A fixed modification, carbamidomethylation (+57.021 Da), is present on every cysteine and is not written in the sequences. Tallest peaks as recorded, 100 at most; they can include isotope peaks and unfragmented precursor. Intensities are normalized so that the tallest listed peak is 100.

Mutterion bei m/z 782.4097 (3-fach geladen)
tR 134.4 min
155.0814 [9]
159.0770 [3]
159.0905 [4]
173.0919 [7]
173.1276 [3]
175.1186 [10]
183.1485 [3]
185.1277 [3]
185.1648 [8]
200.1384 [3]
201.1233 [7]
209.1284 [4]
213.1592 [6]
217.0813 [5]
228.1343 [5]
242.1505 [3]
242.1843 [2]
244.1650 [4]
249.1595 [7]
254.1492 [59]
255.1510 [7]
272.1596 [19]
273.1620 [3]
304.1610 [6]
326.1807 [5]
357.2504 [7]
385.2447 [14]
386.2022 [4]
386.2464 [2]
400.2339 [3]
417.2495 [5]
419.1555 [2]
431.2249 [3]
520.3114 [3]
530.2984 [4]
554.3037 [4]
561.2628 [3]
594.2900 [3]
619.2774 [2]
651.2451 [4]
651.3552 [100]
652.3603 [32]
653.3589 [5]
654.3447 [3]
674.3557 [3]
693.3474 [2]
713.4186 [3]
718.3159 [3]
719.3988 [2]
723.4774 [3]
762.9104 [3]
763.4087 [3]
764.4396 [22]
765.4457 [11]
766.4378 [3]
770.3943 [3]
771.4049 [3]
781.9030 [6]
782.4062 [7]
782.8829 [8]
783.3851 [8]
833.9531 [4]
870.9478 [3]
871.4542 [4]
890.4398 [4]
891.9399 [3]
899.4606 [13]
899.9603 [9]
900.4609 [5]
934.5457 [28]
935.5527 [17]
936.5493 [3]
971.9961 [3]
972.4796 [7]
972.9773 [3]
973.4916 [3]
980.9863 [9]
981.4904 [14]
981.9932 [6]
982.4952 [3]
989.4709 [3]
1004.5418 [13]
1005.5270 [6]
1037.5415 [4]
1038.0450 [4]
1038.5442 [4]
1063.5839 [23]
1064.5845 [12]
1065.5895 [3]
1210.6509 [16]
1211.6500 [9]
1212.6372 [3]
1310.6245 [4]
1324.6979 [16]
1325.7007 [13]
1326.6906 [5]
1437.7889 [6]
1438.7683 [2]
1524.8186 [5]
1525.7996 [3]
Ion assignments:
y1: 175.1186
y2: 304.1610
y3: 417.2495
y3^2: 209.1284
y4: 554.3037
y5: 651.3552
y5^2: 326.1807
y6: 764.4396
y8: 934.5457
y9: 1063.5839
y10: 1210.6509
y11: 1324.6979
y12: 1437.7889
y12^2: 719.3988
y13: 1524.8186
y13^2: 762.9104
y15^2: 870.9478
y16^2: 899.4606
y17^2: 980.9863
y18^2: 1037.5415
b2: 173.0919
b3: 272.1596
b4: 385.2447
y11-NH3^2: 654.3447
y17-H2O^2: 971.9961
y17-NH3^2: 972.4796
b2-H2O: 155.0814
b3-H2O: 254.1492
b5-H2O: 530.2984
b7-H2O: 674.3557
a3: 244.1650
a4: 357.2504
prec^3: 782.4062
TV-CO internal: 173.1276
VL-CO internal: 185.1648
LN-CO internal: 200.1384
TV internal: 201.1233
VL internal: 213.1592
SE internal: 217.0813
LN internal: 228.1343
b3-H2O 13C: 255.1510
b3 13C: 273.1620
b4 13C: 386.2464
y5 13C: 652.3603
y5 13C2: 653.3589
y13^2 13C: 763.4087
y6 13C: 765.4457
y15^2 13C: 871.4542
y16^2 13C: 899.9603
y16^2 13C2: 900.4609
y8 13C: 935.5527
y8 13C2: 936.5493
y17-NH3^2 13C: 972.9773
y17^2 13C: 981.4904
y17^2 13C2: 981.9932
y17^2 13C3: 982.4952
y18^2 13C: 1038.0450
y18^2 13C2: 1038.5442
y9 13C: 1064.5845
y9 13C2: 1065.5895
y10 13C: 1211.6500
y11 13C: 1325.7007
Interpretation: ATVLYGSESLNFEGIIPHLER (high)
Molecular formula: C106H165N27O33
Monoisotopic mass: 2344.2063 Da
Explained intensity: 82%
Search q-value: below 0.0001
Source protein: UvrABC system protein A (uvrA, O66911)
Residues: 342-362
Residues the ladder does not order: A1-T2, S7-E8, G14-I15

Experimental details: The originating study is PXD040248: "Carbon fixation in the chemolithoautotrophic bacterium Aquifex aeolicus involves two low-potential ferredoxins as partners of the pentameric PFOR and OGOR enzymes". The sample was prepared from Aquifex aeolicus. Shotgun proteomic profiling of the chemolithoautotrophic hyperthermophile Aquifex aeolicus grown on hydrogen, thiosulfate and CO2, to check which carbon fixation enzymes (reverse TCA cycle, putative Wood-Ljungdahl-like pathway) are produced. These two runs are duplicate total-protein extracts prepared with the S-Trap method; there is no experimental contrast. Experimental condition: strain: VF5; material: cells; medium: SME mineral medium with H2/CO2 and thiosulfate; time: late exponential phase; extract: soluble fraction. Enzymatic digestion was performed using trypsin. Mass spectrometer: Q Exactive. Fragmentation method: HCD.